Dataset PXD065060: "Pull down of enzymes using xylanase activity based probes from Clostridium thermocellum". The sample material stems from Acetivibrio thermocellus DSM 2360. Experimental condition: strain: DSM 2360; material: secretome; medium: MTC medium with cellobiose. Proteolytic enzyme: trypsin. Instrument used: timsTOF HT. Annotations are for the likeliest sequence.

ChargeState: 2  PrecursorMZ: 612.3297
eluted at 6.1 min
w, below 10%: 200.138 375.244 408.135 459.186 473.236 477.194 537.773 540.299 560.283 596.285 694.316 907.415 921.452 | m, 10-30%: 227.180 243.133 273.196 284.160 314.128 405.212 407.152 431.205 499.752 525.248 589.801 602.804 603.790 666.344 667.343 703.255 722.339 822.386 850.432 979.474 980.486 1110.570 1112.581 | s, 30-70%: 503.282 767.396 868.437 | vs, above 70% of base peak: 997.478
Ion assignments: {"y4+": 503.282, "y5+ +Y": 666.344, "y6+ +T": 767.396, "y7+ +T": 868.437, "y8+ +E": 997.478, "y9+ +L": 1110.570, "b7+": 850.432, "y8-H2O+": 979.474, "b5-H2O+": 540.299, "int(LE)": 243.133, "int(YEN)": 407.152, "y8-H2O+ M+1": 980.486}
Call: LLETTYENLK (prob. 99%)
Modifications: none
Molecular formula: C55H90N12O19
Theoretical neutral mass: 1222.6445 Da
Precursor error: +0.3 ppm
Protein match: Uncharacterized protein (Cthe_1372, A3DF75)
Protein positions: 105-114
Taxon: Acetivibrio thermocellus